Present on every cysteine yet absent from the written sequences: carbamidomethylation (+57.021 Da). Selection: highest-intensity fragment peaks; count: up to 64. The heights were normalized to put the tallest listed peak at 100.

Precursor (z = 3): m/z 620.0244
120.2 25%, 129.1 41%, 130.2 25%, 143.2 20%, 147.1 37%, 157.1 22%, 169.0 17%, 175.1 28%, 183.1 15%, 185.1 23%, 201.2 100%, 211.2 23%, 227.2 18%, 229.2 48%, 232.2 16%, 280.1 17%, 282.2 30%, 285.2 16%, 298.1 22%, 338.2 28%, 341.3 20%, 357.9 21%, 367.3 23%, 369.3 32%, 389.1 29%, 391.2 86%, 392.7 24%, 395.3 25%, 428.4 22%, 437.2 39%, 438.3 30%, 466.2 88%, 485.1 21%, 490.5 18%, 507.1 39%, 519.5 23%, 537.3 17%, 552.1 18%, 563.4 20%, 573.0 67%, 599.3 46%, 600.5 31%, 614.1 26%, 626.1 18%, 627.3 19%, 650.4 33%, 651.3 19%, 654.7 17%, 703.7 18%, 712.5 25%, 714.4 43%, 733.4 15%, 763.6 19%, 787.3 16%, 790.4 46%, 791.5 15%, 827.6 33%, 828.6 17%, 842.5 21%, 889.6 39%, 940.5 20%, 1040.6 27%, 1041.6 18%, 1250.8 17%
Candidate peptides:
  AAPPSLAPIGGVLSHVPFK (0.99)
Modifications: none; Molecular formula: C88H140N22O22; Monoisotopic mass: 1857.0513 Da; Share of listed intensity explained: 28%; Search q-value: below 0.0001; Residues whose order the peaks leave open: P3-L6, P8-I9, G10-V12, H15-V16, P17-F18
Interpreted peaks:
mz,ion
391.2,y3
573.0,b13²⁺ or y17³⁺
714.4,y6
129.1,y1-H2O
147.1,y1
827.6,y7
1040.6,y10
614.1,p-H2O³⁺
357.9,y6²⁺
143.2,b2
627.3,y5
1041.6,y10 M+1
626.1,y12²⁺
537.3,b6
828.6,y7 M+1
1250.8,y12

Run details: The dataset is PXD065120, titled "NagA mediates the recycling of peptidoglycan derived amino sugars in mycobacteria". This sample is of Mycolicibacterium smegmatis origin. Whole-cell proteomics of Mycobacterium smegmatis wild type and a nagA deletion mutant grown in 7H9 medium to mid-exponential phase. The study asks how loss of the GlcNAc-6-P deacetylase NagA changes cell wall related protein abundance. Conditions of this sample: material: whole cells; medium: Middlebrook 7H9; time: mid-exponential phase (OD600 0.8); genotype: nagA deletion mutant. Digest: trypsin. The instrument used was Orbitrap Fusion. MS2 resolution: low (0.5 m/z tolerance).